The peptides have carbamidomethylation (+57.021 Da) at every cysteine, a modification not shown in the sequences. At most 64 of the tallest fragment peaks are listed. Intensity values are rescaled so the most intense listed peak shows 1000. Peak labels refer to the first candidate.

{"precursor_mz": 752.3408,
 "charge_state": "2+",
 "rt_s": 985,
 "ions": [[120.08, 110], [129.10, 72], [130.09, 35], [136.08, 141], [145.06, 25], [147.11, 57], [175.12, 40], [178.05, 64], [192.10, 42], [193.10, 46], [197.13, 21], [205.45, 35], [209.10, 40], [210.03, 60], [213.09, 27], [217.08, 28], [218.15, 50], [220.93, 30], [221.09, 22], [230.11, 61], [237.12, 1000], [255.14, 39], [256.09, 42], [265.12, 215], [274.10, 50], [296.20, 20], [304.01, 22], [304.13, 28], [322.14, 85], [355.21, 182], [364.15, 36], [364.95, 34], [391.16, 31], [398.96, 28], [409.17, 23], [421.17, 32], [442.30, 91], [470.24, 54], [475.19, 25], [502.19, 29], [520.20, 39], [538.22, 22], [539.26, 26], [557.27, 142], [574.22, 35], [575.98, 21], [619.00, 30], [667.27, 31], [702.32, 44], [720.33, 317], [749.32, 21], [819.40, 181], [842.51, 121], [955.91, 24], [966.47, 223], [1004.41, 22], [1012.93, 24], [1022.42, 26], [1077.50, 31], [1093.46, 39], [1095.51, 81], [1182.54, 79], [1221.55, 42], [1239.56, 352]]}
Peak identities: y1 (147.11) | y2 (218.15) | y3 (355.21) | y4 (470.24) | y5 (557.27) | y6 (720.33) | y7 (819.40) | y8 (966.47) | y9 (1095.51) | y10 (1182.54) | y11 (1239.56) | b2 (265.12) | b3 (322.14) | b4 (409.17) | b5 (538.22) | y1-H2O (129.10) | y1-NH3 (130.09) | y5-H2O (539.26) | y6-H2O (702.32) | y9-H2O (1077.50) | y11-H2O (1221.55) | b3-H2O (304.13) | b4-H2O (391.16) | b5-H2O (520.20) | b6-H2O (667.27) | a2 (237.12) | internal GS (145.06) | internal YG-CO (193.10) | internal HA (209.10) | internal SE (217.08) | internal YG (221.09) | internal GSE-H2O (256.09) | internal GSE (274.10) | internal SEF (364.15) | internal GSEF (421.17) | imm. F (120.08) | imm. Y (136.08)
Interpretation: TYGSEFVYSDHAK (prob. 99%)
Modified residues: none; Precursor error: -0.5 ppm; Share of listed intensity explained: 80%; Bonds covered: 11 of 12; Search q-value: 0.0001; Measured neutral mass: 1502.667 Da

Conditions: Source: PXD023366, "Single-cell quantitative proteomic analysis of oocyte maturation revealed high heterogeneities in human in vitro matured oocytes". Sample origin: Homo sapiens. Recorded for this sample: material: oocyte (single cell); time: metaphase II; treatment: in vitro maturation. Proteins were proteolysed with trypsin. MS2 spectra: HCD, acquired on Q Exactive HF.